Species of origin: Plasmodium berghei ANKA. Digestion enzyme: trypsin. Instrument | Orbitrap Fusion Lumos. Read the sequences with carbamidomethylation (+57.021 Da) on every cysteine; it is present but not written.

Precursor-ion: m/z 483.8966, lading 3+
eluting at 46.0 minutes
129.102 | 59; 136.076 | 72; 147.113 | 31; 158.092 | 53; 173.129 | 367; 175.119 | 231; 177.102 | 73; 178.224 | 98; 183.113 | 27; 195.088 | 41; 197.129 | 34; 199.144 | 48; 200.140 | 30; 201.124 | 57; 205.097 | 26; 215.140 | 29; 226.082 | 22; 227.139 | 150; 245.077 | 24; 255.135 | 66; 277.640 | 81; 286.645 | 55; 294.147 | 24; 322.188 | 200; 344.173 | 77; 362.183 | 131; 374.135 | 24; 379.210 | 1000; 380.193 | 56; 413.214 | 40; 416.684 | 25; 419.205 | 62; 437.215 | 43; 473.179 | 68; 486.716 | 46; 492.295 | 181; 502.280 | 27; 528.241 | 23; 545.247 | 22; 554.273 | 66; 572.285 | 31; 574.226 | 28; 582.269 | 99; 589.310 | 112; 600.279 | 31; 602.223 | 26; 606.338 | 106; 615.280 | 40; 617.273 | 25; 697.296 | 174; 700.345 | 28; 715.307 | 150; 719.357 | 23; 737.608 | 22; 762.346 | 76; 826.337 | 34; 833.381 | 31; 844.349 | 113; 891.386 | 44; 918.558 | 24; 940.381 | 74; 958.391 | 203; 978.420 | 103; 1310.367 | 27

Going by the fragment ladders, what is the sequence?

Precursor m/z 483.8966, charge 3+, neutral mass 1448.668 Da.

In the y series, reading runs from the C-terminus and begins at water plus a proton (19.018):
y1 175.119: +156.101 = R
y2 322.188: +147.069 = F
y3 379.210: +57.022 = G
y4 492.295: +113.085 = L/I
y5 606.338: +114.043 = N
Gap between the last y ion and the whole peptide (MH+): 843.34 = residues left unassigned

b series, N-terminal end first, starting from the mass of a proton (1.007):
b 380.193: +379.186 = residues left unassigned
b 437.215: +57.022 = G
b 600.279: +163.064 = Y
b 715.307: +115.028 = D
b 844.349: +129.042 = E
b 958.391: +114.042 = N

So far the sequence reads [379.186 Da]GYDENLGFR, with masses in place of the unread parts. Read L as L or I.

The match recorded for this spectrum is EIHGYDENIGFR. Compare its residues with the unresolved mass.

- EIH: calculated 379.186, observed 379.186
Total: 1448.668 Da calculated, 1448.668 Da from the precursor.

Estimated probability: 0.99
Assignments:
175.119: y1
322.188: y2
379.210: y3
492.295: y4
606.338: y5
380.193: b3
437.215: b4
600.279: b5
715.307: b6
844.349: b7
958.391: b8
158.092: y1-NH3
589.310: y5-NH3
833.381: y7-NH3
362.183: b3-H2O
419.205: b4-H2O
582.269: b5-H2O
697.296: b6-H2O
826.337: b7-H2O
940.381: b8-H2O
215.140: a2
572.285: a5
177.102: GF-CO internal
195.088: HG internal
205.097: GF internal
245.077: DE internal
473.179: HGYD internal
136.076: imm. Y